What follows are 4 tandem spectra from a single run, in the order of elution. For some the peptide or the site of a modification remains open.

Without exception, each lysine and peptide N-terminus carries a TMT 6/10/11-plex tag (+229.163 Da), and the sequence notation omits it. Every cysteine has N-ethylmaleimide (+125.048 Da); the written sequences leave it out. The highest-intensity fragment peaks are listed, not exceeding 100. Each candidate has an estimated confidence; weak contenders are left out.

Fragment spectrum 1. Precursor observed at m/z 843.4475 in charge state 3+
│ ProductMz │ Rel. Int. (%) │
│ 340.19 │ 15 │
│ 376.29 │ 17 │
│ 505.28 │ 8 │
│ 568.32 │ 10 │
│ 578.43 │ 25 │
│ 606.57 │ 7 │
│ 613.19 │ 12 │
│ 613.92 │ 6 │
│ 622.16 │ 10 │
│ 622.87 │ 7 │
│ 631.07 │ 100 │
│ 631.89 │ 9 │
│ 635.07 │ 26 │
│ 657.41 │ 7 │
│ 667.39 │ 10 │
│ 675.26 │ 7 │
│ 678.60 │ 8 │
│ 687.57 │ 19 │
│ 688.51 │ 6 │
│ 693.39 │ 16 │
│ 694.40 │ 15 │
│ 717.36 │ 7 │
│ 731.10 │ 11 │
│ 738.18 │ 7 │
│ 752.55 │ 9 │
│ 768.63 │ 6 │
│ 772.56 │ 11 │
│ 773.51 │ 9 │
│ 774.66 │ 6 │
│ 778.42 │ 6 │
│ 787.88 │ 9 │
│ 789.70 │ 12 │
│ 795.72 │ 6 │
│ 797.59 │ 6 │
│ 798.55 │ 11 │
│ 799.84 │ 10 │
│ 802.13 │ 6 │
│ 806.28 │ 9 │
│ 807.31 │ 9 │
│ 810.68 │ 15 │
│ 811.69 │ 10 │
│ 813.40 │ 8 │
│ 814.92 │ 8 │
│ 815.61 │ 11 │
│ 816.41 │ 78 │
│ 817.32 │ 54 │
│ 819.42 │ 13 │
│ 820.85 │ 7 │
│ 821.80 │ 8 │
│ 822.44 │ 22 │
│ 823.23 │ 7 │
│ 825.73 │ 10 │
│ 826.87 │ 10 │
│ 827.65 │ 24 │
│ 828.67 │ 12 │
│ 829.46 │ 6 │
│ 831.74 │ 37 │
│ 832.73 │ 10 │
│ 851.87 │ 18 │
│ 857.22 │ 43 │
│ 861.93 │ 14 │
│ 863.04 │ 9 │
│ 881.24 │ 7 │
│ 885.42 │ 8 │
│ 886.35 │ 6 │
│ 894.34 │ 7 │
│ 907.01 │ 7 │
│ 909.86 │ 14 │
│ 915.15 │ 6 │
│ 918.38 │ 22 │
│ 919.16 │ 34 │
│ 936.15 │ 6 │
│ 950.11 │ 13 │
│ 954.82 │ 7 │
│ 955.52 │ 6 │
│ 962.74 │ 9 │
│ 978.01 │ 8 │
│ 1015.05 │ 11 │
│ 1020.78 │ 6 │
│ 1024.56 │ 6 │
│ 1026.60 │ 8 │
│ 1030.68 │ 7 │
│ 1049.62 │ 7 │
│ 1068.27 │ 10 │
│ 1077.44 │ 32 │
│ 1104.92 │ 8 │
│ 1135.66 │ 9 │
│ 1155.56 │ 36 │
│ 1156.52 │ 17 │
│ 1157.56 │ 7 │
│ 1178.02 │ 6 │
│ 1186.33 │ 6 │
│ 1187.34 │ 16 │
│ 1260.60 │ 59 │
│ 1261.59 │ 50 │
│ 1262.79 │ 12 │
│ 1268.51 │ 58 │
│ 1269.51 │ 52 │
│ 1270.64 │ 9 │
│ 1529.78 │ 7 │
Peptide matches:
- DADGEVPLEIPDNQLSTEK - very strong, 99%
Modifications: only the fixed ones
Molecular formula: C103[13C]8H180N24[15N]2O40
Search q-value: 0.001
Species: Mus musculus
Marked peaks:
| m/z | ion |
|---|---|
| 376.29 | y_1 |
| 505.28 | y_2 |
| 578.43 | b_9^2 |
| 631.07 | y_9^2 |
| 635.07 | b_10^2 |
| 687.57 | y_10^2 |
| 693.39 | y_4 |
| 717.36 | b_5 |
| 816.41 | b_6 |
| 857.22 | y_13^2 |
| 861.93 | b_14^2 |
| 885.42 | a_7 |
| 918.38 | b_15^2 |
| 1026.60 | b_8 |
| 1077.44 | b_18^2 |
| 1155.56 | b_9 |
| 1156.52 | b_9 isotope |
| 1260.60 | y_9 |
| 1261.59 | y_9 isotope |
| 1268.51 | b_10 |
| 1269.51 | b_10 isotope |

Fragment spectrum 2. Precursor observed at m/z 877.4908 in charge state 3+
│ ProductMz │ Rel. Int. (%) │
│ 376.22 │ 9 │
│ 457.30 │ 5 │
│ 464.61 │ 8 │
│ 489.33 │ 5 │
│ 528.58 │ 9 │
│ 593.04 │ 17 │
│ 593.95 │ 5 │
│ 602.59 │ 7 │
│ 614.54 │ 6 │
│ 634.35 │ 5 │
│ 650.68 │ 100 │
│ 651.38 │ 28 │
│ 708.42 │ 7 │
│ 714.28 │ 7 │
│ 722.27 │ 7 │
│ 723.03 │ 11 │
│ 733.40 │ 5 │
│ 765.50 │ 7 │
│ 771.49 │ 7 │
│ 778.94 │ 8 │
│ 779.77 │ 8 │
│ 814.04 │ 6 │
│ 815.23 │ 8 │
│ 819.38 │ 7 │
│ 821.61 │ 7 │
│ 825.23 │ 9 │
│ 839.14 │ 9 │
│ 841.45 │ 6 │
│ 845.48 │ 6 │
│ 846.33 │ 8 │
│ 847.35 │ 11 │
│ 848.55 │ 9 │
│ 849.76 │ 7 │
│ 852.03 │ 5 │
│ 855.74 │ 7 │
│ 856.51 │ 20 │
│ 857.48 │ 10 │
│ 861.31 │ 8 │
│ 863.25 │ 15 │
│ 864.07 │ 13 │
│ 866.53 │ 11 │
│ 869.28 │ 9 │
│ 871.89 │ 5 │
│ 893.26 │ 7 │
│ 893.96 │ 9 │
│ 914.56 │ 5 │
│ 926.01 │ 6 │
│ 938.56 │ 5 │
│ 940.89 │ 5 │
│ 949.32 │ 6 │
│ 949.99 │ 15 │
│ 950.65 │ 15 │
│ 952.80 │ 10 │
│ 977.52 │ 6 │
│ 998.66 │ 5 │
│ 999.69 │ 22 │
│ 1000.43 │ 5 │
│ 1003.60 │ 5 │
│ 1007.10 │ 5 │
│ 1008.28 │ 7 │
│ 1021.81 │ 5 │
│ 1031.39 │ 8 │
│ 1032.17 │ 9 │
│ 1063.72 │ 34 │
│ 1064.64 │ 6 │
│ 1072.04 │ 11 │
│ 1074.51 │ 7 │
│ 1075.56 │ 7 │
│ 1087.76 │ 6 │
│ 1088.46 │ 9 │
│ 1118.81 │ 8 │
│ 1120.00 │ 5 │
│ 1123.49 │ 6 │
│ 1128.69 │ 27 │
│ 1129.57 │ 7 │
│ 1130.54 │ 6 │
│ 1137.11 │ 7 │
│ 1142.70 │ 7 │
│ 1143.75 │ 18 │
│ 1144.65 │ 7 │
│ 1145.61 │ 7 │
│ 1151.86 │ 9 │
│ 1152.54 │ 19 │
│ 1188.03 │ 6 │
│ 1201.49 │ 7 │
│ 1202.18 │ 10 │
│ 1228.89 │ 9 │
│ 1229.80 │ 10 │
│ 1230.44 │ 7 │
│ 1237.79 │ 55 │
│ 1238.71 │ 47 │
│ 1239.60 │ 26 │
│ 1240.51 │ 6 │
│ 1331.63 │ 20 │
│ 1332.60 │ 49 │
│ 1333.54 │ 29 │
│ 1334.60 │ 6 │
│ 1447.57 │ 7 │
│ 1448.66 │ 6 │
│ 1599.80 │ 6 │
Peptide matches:
- VQLKQEDGSLCLVQFPSR - very strong, 99%
Modifications: only the fixed ones
Molecular formula: C111[13C]8H194N28[15N]2O34S
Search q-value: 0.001
Marked peaks:
| m/z | ion |
|---|---|
| 457.30 | b_2 |
| 528.58 | b_5^2 |
| 593.04 | b_6^2 |
| 634.35 | y_5 |
| 650.68 | b_7^2 |
| 733.40 | y_6 |
| 778.94 | b_10^2 |
| 949.99 | b_12^2 |
| 1031.39 | y_15^2 |
| 1074.51 | y_8 |
| 1087.76 | y_16^2 |
| 1151.86 | y_17^2 |
| 1228.89 | b_17^2 |
| 1331.63 | y_11 |

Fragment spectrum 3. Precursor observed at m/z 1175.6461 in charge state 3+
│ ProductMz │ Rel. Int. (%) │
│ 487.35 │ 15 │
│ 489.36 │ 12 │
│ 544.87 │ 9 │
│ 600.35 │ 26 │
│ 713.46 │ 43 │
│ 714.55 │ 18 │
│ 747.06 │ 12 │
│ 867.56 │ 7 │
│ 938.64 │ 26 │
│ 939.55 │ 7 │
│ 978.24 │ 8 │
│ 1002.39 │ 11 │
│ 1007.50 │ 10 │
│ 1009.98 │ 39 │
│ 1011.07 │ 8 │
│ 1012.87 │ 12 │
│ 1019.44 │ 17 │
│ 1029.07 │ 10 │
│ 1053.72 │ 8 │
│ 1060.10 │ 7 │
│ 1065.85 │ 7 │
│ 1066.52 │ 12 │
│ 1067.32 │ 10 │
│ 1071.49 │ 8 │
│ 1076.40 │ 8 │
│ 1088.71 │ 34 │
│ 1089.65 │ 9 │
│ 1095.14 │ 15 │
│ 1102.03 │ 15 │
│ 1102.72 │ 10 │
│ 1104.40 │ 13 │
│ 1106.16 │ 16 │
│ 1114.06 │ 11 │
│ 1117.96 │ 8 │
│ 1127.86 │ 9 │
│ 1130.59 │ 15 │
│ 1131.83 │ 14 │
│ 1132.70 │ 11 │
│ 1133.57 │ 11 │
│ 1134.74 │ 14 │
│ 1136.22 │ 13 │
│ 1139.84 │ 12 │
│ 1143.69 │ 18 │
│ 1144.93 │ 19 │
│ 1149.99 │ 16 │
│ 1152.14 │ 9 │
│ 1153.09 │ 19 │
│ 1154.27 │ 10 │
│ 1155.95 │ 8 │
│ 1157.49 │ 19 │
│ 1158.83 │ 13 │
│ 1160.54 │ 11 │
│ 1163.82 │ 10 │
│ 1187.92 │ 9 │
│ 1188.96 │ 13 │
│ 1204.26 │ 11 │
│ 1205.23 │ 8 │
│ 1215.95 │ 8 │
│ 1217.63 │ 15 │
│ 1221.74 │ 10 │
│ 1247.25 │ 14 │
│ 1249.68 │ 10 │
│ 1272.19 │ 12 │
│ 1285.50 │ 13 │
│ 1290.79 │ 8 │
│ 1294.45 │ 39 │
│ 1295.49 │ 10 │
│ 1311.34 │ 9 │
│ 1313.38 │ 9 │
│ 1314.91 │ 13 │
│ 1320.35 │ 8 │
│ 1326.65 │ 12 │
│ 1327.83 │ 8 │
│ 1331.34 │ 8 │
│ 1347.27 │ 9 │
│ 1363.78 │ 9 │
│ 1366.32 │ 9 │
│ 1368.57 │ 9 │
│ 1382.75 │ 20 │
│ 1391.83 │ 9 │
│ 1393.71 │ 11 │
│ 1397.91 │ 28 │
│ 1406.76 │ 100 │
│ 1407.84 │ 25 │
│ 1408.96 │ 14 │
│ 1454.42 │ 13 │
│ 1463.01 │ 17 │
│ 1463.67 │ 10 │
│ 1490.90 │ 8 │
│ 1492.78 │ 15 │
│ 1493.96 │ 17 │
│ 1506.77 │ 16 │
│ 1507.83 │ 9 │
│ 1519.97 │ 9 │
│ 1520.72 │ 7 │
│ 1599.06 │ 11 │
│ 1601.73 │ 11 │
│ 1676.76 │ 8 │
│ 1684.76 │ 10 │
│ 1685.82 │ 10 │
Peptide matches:
- VSAILPGAPDNELPSNEVFQEPEEKK - strong, 90%
Modifications: only the fixed ones
Molecular formula: C149[13C]12H257N34[15N]3O50
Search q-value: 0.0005
Species: Mus musculus
Marked peaks:
| m/z | ion |
|---|---|
| 487.35 | b_3 |
| 544.87 | y_5^2 |
| 600.35 | b_4 |
| 713.46 | b_5 |
| 714.55 | b_5 isotope |
| 747.06 | y_8^2 |
| 867.56 | b_7 |
| 938.64 | b_8 |
| 939.55 | b_8 isotope |
| 1009.98 | y_13^2 |
| 1066.52 | y_14^2 or y_25^3 |
| 1088.71 | y_5 |
| 1089.65 | y_5 isotope |
| 1217.63 | y_6 |
| 1294.45 | y_18^2 |
| 1393.71 | b_12 |
| 1406.76 | y_21^2 |
| 1492.78 | y_8 |
| 1493.96 | y_8 isotope |
| 1506.77 | b_13 |
| 1507.83 | b_13 isotope |
| 1519.97 | y_23^2 |
| 1599.06 | y_25^2 |

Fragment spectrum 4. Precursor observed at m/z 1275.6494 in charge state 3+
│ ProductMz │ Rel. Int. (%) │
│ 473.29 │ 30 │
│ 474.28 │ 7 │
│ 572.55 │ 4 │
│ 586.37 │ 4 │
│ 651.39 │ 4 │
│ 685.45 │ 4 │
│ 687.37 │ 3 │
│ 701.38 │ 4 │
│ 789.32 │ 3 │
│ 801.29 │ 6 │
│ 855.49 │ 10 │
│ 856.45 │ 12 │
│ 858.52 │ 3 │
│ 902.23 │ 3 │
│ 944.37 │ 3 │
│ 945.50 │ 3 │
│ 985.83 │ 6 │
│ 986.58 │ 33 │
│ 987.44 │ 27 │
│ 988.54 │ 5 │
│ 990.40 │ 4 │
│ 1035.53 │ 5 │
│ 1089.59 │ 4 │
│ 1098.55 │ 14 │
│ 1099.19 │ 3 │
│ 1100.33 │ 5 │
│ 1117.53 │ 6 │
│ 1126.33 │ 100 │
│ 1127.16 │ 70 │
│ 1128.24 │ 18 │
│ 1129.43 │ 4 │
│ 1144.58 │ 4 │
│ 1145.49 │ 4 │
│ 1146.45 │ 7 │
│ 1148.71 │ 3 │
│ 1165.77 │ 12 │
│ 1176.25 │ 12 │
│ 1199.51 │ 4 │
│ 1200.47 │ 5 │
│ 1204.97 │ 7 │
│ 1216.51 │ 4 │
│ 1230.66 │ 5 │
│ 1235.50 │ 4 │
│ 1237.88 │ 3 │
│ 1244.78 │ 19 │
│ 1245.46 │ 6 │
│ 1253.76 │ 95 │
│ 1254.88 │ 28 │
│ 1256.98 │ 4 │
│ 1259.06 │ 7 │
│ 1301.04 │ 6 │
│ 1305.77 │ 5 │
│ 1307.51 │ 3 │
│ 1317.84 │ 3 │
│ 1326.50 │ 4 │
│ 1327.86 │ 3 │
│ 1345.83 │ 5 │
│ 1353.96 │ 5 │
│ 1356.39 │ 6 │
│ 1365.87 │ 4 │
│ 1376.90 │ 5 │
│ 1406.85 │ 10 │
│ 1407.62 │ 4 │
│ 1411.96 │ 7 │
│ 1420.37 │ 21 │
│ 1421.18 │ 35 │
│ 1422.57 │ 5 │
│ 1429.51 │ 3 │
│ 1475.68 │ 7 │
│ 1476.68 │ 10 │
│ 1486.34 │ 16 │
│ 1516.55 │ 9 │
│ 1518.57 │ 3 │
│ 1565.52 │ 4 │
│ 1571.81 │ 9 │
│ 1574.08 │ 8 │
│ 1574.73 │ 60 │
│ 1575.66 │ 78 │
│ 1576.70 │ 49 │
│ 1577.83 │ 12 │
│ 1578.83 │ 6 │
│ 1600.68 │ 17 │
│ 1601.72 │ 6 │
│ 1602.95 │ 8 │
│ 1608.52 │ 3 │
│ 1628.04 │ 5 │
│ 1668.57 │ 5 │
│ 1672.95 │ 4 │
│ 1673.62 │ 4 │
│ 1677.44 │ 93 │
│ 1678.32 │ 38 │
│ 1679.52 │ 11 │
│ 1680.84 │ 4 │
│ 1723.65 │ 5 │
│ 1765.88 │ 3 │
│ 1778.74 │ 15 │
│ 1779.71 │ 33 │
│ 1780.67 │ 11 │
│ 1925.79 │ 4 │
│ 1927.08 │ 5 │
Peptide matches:
- IQDVGLMPM[+15.9949]GGMVPGPVSAAAPASEAAEEEDVPK - moderate, 70%
- IQDVGLMPMGGM[+15.9949]VPGPVSAAAPASEAAEEEDVPK - very weak, 15%
- another sequence or form - very weak, 15%
Too few site-determining ions to place the modification firmly.
Species: Mus musculus
Marked peaks (first sequence):
| m/z | ion |
|---|---|
| 473.29 | y_2 |
| 474.28 | y_2 isotope |
| 572.55 | y_3 |
| 586.37 | b_3 |
| 685.45 | b_4 |
| 687.37 | y_4 |
| 855.49 | b_6 |
| 986.58 | b_7 |
| 1126.33 | y_21^2 |
| 1216.51 | y_9 |
| 1230.66 | b_9 |
| 1420.37 | y_27^2 |
| 1475.68 | b_12 |
| 1476.68 | y_28-18^2 |
| 1574.73 | b_13 |
| 1600.68 | y_13 |
| 1601.72 | y_13 isotope |

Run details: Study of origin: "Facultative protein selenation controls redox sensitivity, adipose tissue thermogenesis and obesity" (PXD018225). Taxon: Mus musculus. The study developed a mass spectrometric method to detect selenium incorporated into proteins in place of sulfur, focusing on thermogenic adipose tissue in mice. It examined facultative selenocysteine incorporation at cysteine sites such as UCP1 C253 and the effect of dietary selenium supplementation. Tissue homogenized with TCEP and iodoacetamide or NEM alkylation, LysC/trypsin digestion, C18 SPE; nanoLC C18 180 min gradient, data-dependent MS/MS on Orbitrap (Fusion/Velos), some experiments with TMT SPS-MS3 quantitation. Digestion: trypsin. Instrument: LTQ Orbitrap Velos (fragmentation by CID). The fragment scans are low resolution (about ±0.5 m/z).